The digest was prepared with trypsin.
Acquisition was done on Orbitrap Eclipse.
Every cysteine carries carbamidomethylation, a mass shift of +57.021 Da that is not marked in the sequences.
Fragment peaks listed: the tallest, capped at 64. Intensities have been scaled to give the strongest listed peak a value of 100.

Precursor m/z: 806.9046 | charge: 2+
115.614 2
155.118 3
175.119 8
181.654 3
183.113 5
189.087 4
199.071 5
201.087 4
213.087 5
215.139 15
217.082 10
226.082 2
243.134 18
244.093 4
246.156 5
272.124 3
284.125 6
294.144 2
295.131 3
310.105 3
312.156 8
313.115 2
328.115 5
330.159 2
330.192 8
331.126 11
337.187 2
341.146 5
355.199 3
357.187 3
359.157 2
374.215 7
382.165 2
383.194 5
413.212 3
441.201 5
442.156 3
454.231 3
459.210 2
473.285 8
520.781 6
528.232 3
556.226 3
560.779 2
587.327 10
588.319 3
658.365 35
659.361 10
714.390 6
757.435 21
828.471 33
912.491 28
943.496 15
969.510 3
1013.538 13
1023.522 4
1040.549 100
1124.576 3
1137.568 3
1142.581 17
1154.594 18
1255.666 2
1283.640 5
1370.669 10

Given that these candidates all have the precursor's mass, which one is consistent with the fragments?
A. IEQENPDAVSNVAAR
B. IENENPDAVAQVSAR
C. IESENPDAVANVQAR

C, which is IESENPDAVANVQAR.

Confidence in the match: 99%
What each peak is: 175.119 y1, 189.087 internal-ES-CO, 199.071 internal-ES-H2O, 213.087 internal-PD, 215.139 a2, 217.082 internal-ES, 226.082 internal-EN-H2O, 243.134 b2, 244.093 internal-EN, 246.156 y2, 284.125 internal-PDA, 312.156 b3-H2O, 313.115 internal-SEN-H2O, 331.126 internal-SEN, 341.146 internal-ENP, 357.187 y3-NH3, 374.215 y3, 383.194 internal-PDAV, 413.212 internal-ANVQ, 441.201 b4-H2O, 454.231 internal-PDAVA, 459.210 b4, 473.285 y4, 520.781 y10(2+), 556.226 b5-NH3, 587.327 y5, 658.365 y6, 757.435 y7, 828.471 y8, 943.496 y9, 1023.522 y10-NH3, 1040.549 y10, 1137.568 y11-NH3, 1154.594 y11, 1283.640 y12, 1370.669 y13